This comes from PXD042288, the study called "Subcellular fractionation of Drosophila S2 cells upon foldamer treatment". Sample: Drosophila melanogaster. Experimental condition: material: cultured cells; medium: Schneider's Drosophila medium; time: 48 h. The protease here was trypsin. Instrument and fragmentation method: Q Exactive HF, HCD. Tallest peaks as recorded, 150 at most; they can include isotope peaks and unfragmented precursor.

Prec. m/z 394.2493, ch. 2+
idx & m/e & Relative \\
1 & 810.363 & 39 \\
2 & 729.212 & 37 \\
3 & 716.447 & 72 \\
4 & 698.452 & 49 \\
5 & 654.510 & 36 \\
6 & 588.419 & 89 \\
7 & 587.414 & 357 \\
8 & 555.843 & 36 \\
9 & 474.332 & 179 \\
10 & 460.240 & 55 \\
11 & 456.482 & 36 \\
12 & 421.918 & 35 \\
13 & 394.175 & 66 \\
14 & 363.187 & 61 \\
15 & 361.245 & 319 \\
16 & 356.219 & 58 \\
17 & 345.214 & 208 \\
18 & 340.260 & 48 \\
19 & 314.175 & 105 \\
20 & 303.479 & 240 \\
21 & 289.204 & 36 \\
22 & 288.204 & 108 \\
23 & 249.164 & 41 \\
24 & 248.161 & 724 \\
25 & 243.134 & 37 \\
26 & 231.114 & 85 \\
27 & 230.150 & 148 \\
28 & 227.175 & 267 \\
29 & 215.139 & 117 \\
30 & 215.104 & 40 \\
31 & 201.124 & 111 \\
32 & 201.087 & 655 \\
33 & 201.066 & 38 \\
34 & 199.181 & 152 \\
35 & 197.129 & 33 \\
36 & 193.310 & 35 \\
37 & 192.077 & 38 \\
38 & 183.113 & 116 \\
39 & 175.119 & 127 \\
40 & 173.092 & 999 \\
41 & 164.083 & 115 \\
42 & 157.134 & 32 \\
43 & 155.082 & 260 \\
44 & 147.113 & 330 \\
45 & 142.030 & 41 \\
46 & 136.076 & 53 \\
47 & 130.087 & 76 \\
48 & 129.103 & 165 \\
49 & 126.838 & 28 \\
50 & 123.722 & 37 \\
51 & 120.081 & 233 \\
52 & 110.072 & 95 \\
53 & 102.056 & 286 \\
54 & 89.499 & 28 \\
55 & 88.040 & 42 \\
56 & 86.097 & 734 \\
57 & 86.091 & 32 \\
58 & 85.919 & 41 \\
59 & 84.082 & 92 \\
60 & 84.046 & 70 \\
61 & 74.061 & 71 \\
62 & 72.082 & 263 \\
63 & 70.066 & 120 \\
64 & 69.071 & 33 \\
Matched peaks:
147.113  y1
248.161  y2
361.245  y3
474.332  y4
587.414  y5
201.087  b2
314.175  b3
129.103  y1-H2O
130.087  y1-NH3
230.150  y2-H2O
698.452  y6-H2O
173.092  a2
197.129  int(IT-H2O)
199.181  int(LL-CO)
215.139  int(IT)
227.175  int(LL)
243.134  int(EL)
340.260  int(LLI)
356.219  int(ELL)
74.061  imm. T
84.046  imm. E-H2O
84.082  imm. K-NH3
86.097  imm. L/I
102.056  imm. E
249.164  y2 iso1
588.419  y5 iso1
Top hit: AELLITK (99%)
Chemical formula: C36H66N8O11; Matched intensity: 67%; Cleavages seen: 5 of 6; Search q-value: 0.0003; Taxon: Drosophila melanogaster; Residues whose order the peaks leave open: A1-E2